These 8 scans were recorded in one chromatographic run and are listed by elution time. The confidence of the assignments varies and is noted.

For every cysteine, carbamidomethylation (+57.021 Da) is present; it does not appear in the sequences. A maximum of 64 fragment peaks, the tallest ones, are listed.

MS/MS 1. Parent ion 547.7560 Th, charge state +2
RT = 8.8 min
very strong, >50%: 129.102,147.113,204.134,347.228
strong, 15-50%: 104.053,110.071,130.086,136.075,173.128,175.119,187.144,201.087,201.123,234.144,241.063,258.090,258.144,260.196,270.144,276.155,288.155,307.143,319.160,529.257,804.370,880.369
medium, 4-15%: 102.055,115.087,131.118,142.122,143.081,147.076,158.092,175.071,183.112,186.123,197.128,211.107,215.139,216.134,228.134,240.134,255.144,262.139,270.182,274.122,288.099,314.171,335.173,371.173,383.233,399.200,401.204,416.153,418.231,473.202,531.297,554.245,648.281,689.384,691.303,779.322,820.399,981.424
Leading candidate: LTTMEENEK
ID confidence: 99%
Other candidates: n/a
Theoretical neutral mass: 1093.4961 Da
Cleavages seen: 6 of 8
Marked peaks: 102.055: immonium E, 104.053: immonium M, 129.102: y1-H2O, 130.086: y1-NH3, 147.113: y1, 187.144: a2, 197.128: b2-H2O, 215.139: b2, 258.144: y2-H2O, 276.155: y2, 648.281: y5, 779.322: y6, 880.369: y7, 981.424: y8

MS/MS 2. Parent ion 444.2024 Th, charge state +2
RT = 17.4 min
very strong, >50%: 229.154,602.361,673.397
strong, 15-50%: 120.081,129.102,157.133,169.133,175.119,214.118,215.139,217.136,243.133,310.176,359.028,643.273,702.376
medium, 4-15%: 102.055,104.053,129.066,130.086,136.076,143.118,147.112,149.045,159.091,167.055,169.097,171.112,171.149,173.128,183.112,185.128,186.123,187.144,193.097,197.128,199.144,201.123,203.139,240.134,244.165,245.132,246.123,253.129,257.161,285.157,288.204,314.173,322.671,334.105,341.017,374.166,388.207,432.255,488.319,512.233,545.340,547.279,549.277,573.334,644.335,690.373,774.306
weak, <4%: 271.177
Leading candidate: LMMSDYK
ID confidence: 90%
Other candidates: n/a
Theoretical neutral mass: 886.3929 Da
Cleavages seen: 5 of 6
Marked peaks: 104.053: immonium M, 129.102: y1-H2O, 130.086: y1-NH3, 136.076: immonium Y, 147.112: y1, 217.136: a2, 245.132: b2, 310.176: y2, 512.233: y4, 643.273: y5, 774.306: y6

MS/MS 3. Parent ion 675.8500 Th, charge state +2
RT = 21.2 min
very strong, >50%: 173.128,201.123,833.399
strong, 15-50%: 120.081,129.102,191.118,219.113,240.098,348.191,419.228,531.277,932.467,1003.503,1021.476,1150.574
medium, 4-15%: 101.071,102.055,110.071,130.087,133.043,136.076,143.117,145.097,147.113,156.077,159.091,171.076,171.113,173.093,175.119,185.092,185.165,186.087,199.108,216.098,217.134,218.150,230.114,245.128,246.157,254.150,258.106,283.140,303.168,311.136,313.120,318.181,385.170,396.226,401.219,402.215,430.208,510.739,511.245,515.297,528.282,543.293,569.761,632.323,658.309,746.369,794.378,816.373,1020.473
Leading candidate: TVFAVSNTPSEAK
ID confidence: 99%
Other candidates: n/a
Theoretical neutral mass: 1349.6827 Da
Cleavages seen: 9 of 12
Marked peaks: 102.055: immonium E, 120.081: immonium F, 129.102: y1-H2O, 130.087: y1-NH3, 143.117: internal AV-CO, 147.113: y1, 171.113: internal AV, 173.128: a2, 185.092: internal PS, 191.118: internal FA-CO, 199.108: internal TP, 201.123: b2, 216.098: internal NT, 218.150: y2, 219.113: internal FA, 318.181: internal VFA, 348.191: b3, 385.170: internal PSEA, 401.219: b4-H2O, 419.228: b4, 531.277: y5, 632.323: y6, 746.369: y7, 816.373: y8-NH3, 833.399: y8, 932.467: y9, 1003.503: y10, 1150.574: y11

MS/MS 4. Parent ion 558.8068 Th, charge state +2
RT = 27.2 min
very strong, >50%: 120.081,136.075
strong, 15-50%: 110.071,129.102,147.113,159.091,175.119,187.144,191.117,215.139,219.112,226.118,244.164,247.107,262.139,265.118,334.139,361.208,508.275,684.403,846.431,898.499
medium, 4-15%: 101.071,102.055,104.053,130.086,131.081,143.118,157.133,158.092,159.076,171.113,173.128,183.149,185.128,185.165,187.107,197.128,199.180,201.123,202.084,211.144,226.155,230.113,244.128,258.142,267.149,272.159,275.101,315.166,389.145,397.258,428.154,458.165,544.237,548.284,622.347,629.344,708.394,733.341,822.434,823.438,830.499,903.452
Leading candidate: FADVSSIHLK
ID confidence: 99%
Other candidates: n/a
Theoretical neutral mass: 1115.5975 Da
Cleavages seen: 5 of 9
Marked peaks: 110.071: immonium H, 120.081: immonium F, 129.102: y1-H2O, 130.086: y1-NH3, 147.113: y1, 191.117: a2, 219.112: b2, 334.139: b3, 397.258: y3, 684.403: y6, 898.499: y8

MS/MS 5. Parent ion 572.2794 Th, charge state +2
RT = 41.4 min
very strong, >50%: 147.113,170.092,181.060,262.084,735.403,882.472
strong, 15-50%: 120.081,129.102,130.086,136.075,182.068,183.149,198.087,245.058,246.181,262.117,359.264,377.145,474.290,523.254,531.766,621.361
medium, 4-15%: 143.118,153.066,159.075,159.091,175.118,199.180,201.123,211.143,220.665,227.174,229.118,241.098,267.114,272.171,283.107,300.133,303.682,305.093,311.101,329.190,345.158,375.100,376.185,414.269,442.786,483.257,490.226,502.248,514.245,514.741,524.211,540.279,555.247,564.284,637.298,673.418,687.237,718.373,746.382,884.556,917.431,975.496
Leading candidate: NM(ox)FNFDLVK
ID confidence: 99%
Other candidates: n/a
Theoretical neutral mass: 1142.5430 Da
Cleavages seen: 7 of 8
Marked peaks: 120.081: immonium F, 129.102: y1-H2O, 130.086: y1-NH3, 147.113: y1, 198.087: b2-CH4SO, 201.123: internal DL-CO, 229.118: internal DL, 245.058: b2-NH3, 246.181: y2, 262.084: b2, 262.117: internal FN, 345.158: b3-CH4SO, 359.264: y3, 376.185: internal FDL, 377.145: internal NFD, 474.290: y4, 490.226: internal NFDL, 524.211: internal FNFD, 540.279: precursor-CH4SO 2+, 621.361: y5, 718.373: y6-NH3, 735.403: y6, 882.472: y7

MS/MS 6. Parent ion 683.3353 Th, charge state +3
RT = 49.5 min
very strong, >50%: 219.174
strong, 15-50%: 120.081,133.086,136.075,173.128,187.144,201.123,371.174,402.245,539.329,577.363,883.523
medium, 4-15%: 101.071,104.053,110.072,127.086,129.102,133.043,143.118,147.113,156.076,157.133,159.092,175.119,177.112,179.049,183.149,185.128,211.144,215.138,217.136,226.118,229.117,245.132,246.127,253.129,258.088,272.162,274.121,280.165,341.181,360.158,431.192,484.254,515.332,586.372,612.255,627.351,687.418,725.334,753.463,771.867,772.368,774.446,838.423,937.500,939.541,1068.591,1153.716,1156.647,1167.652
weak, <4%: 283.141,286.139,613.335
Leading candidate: SLASFPQGCYYSTALGGLR
ID confidence: 99%
Other candidates: n/a
Theoretical neutral mass: 2046.9833 Da
Cleavages seen: 10 of 18
Marked peaks: 101.071: immonium Q, 120.081: immonium F, 133.043: immonium C(cam), 136.075: immonium Y, 173.128: a2, 175.119: y1, 201.123: b2, 272.162: b3, 283.141: internal PQG, 341.181: b4-H2O, 402.245: y4, 515.332: y5, 586.372: y6, 687.418: y7, 771.867: y14 2+, 772.368: y14 2+ isotope, 774.446: y8, 937.500: y9

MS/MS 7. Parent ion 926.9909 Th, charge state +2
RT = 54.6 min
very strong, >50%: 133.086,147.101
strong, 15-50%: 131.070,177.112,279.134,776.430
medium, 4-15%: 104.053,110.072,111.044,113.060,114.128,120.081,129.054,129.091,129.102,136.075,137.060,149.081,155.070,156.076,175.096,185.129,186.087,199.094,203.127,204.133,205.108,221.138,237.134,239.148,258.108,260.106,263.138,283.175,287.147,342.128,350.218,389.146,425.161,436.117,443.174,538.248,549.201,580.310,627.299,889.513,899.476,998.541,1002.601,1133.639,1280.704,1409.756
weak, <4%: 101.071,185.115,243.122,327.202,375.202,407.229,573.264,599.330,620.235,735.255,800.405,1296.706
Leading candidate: LAMQEFMILPVGAASFK
ID confidence: 99%
Other candidates: n/a
Theoretical neutral mass: 1851.9627 Da
Cleavages seen: 8 of 16
Marked peaks: 101.071: immonium Q, 104.053: immonium M, 120.081: immonium F, 129.102: y1-H2O, 185.129: b2, 573.264: b5, 580.310: y6, 776.430: y8, 889.513: y9, 1002.601: y10, 1133.639: y11, 1280.704: y12, 1409.756: y13

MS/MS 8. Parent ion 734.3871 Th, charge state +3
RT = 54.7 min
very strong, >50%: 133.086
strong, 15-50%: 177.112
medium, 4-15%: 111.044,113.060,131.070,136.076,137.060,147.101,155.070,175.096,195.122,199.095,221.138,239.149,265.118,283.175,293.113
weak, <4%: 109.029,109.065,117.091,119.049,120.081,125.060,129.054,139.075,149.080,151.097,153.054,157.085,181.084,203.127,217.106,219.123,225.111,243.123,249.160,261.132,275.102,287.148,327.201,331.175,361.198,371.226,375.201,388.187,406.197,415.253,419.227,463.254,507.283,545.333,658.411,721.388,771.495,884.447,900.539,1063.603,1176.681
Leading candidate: SGTTLNEAFLGLLYPTVNYK
ID confidence: 60%
Other candidates: n/a
Marked peaks: 120.081: immonium F, 136.076: immonium Y, 361.198: y6 2+, 721.388: y6, 884.447: y7

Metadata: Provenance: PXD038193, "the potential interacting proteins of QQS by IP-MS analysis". Source species: Arabidopsis thaliana. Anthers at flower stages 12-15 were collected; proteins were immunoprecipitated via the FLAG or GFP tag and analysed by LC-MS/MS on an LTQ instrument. Sample conditions: material: anthers; time: flower stage 12-15; genotype: wild type; extract: anti-FLAG immunoprecipitation. For digestion, trypsin was used. Spectra were recorded on LTQ using HCD fragmentation.